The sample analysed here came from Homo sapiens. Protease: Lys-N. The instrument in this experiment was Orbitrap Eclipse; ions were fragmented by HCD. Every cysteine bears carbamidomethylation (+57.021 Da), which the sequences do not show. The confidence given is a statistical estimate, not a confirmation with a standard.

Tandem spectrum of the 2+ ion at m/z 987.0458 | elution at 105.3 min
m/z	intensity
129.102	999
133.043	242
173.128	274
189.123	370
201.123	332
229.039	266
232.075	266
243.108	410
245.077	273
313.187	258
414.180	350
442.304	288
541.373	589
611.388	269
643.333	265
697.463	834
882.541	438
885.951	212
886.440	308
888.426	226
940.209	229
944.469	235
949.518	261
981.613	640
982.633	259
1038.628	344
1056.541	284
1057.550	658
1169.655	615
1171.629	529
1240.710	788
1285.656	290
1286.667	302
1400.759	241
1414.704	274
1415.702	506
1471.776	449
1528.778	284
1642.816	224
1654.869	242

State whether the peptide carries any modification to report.
No, there is none to report.

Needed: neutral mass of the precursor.
Take the m/z, subtract 1.00728, multiply what remains by 2, and you get 1972.077 Da.

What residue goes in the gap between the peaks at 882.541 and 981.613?
Gap: 99.072 | Match: valine (V) | Residue mass: 99.068

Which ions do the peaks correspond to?
189.123 (y2) | 442.304 (b4) | 541.373 (b5) | 697.463 (b7) | 882.541 (b9) | 981.613 (b10) | 1038.628 (b11) | 1169.655 (b12) | 1240.710 (b13) | 1400.759 (b14) | 1471.776 (b15) | 1414.704 (y15-H2O) | 1415.702 (y15-NH3) | 1654.869 (b17-NH3) | 173.128 (int(TV-CO)) | 201.123 (int(TV)) | 232.075 (int(AC)) | 313.187 (int(VGVG)) | 133.043 (C(cam) immonium)

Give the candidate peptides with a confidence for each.
KITVVGVGQVGMACAISILG, 0.99